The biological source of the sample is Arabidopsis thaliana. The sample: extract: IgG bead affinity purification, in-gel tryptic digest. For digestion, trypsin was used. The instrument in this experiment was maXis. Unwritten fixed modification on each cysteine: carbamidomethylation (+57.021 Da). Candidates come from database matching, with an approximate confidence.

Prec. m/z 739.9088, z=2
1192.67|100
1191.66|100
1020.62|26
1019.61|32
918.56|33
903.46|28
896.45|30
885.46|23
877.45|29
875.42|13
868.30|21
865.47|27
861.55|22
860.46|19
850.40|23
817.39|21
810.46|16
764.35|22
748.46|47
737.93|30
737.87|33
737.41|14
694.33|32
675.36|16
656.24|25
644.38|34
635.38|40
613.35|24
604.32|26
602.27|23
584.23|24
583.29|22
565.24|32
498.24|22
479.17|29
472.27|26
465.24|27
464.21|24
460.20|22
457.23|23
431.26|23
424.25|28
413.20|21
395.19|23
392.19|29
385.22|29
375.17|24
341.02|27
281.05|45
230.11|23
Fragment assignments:
460.20 → b5
635.38 → y5
748.46 → y6
861.55 → y7
918.56 → y8
1019.61 → y9
1191.66 → y11
1192.67 → y11 isotope
First choice: SSIGDTGLIDFLLK
Certainty: very likely, 90%
Mods: none
Calculated monoisotopic mass: 1477.8028 Da
Backbone bonds with an ion: 6 of 13
Observed mass: 1477.803 Da
Order taken from the database: S1-I3, G4-D5, D10-K14